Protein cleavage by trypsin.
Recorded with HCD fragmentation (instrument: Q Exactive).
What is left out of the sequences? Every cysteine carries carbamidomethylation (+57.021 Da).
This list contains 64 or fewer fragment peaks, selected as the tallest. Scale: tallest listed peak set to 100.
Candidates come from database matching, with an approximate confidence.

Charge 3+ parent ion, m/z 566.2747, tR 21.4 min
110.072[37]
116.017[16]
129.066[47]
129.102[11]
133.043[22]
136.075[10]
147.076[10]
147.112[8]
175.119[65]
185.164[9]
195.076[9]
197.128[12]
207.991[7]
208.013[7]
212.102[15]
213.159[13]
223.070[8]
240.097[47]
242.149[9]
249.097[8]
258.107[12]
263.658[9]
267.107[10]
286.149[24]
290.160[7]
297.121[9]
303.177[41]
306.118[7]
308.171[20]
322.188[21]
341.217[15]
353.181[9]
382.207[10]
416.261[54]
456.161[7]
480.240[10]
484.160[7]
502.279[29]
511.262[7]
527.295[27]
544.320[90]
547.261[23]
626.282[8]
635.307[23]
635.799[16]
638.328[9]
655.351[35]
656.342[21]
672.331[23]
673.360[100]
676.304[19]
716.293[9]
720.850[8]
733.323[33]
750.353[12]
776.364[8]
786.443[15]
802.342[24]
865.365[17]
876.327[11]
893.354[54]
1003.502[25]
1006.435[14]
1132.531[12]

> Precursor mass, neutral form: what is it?
1695.802 Da. Working: subtract the proton mass 1.00728 from the m/z, then multiply by 3.

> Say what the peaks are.
175.119 y1 +R, 303.177 y2 +Q, 416.261 y3 +I, 544.320 y4 +Q, 673.360 y5 +E, 786.443 y6 +I, 1003.502 y8 +GC, 1132.531 y9 +E, 635.307 y10²⁺ +H, 258.107 b2 +EQ, 286.149 y2-NH3, 527.295 y4-NH3, 655.351 y5-H2O, 656.342 y5-NH3, 240.097 b2-H2O, 297.121 b3-H2O, 547.261 b5-H2O, 676.304 b6-H2O, 733.323 b7-H2O, 893.354 b8-H2O, 1006.435 b9-H2O, 242.149 int(QI), 249.097 int(HE-H2O), 267.107 int(HE), 308.171 int(GIH), 484.160 int(HEGC), 110.072 immonium H, 133.043 immonium C(cam)

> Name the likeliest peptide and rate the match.
EQGIHEGCIEQIQR
Posterior probability: 99%